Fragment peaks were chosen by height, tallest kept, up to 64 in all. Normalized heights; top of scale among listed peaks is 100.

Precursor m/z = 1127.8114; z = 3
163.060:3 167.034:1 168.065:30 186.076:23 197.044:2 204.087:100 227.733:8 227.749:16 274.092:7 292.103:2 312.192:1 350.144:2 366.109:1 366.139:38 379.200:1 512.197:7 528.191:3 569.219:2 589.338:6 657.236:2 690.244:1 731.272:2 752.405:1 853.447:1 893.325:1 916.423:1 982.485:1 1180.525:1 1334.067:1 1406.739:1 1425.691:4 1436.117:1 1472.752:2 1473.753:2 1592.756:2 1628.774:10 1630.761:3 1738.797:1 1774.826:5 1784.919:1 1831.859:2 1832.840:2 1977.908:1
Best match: NESLETYPLTMK with an N-glycan of about 1956 Da, composition not settled
Match probability: 0.90
Precursor neutral mass: 3380.412 Da
Ions assigned: 168.065 (HexNAc-2H2O oxonium) | 186.076 (HexNAc-H2O oxonium) | 204.087 (HexNAc oxonium) | 312.192 (int. PLT) | 366.139 (HexHexNAc oxonium) | 379.200 (y3) | 512.197 (HexHexNAcFuc oxonium) | 528.191 (Hex2HexNAc oxonium) | 589.338 (y5) | 752.405 (y6) | 853.447 (y7) | 916.423 (Y2++) | 982.485 (y8) | 1425.691 (Y0) | 1628.774 (Y1) | 1774.826 (Y1+Fuc) | 1831.859 (Y2) | 1977.908 (Y2+Fuc)

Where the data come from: Cleavage enzyme: trypsin. Precursors were fragmented using HCD.